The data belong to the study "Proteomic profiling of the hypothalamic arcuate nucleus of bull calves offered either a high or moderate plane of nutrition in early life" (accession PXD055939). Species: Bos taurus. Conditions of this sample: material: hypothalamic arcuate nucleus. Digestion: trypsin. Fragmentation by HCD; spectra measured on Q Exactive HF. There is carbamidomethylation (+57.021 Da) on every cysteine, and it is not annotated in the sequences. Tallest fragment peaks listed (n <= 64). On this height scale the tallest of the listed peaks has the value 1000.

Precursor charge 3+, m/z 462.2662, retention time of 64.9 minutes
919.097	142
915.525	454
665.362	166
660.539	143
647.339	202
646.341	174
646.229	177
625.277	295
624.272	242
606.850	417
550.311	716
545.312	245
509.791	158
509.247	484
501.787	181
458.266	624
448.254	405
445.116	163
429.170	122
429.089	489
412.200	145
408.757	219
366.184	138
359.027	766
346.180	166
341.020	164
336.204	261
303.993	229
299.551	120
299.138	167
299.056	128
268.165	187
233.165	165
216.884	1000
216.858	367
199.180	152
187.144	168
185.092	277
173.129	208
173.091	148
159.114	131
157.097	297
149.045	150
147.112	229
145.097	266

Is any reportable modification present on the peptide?
The answer is no.

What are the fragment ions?
a2 at 145.097; y1 at 147.112; b2 at 173.091; b3-H2O at 268.165; y4 at 448.254; y8++ at 458.266; y9++ at 501.787; y10++ at 550.311; y11++ at 606.850; y8 at 915.525

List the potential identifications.
#1 ATLPSPEKLPGFK	very high

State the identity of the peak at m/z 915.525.
Identity of m/z 915.525: y8 - the last 8 residues (PEKLPGFK), charge 1+.